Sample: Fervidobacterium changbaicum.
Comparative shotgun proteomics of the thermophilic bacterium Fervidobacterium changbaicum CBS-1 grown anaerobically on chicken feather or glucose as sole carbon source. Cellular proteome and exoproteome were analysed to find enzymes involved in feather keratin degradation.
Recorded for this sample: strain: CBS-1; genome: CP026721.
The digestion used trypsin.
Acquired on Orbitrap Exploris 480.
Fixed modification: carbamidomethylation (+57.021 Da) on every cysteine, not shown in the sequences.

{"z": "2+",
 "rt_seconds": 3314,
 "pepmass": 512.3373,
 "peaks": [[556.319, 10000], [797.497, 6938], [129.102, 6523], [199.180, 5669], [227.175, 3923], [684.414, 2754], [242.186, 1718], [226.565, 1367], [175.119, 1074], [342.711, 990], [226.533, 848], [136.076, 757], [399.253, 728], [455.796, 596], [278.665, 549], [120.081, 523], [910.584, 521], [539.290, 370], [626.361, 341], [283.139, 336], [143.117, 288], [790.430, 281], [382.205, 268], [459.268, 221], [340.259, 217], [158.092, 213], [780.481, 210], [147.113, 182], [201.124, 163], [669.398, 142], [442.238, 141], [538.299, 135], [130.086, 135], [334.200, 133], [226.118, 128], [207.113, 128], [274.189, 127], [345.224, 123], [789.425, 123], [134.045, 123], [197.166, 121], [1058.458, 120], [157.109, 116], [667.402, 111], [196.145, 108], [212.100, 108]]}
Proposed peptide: IILKPNAVR
Confidence: 99%
PTMs: none
Chemical formula: C47H86N14O11
Explained intensity: 74%
Bond coverage: 8 of 8
Protein match: Nucleoside diphosphate kinase (ndk, A0ABX5QQT4)
Organism: Fervidobacterium changbaicum
Cleavage: one end was not made by the enzyme
Residues the ladder does not order: none
Peaks accounted for: 157.11 is y1-H2O; 158.09 is y1-NH3; 175.12 is y1; 199.18 is a2; 227.18 is b2; 242.19 is internal LK; 274.19 is y2; 278.67 is y5(2+); 283.14 is internal PNA; 334.20 is y6-NH3(2+); 340.26 is b3; 342.71 is y6(2+); 345.22 is y3; 399.25 is y7(2+); 442.24 is y4-NH3; 455.80 is y8(2+); 459.27 is y4; 539.29 is y5-NH3; 556.32 is y5; 684.41 is y6; 797.50 is y7; 910.58 is y8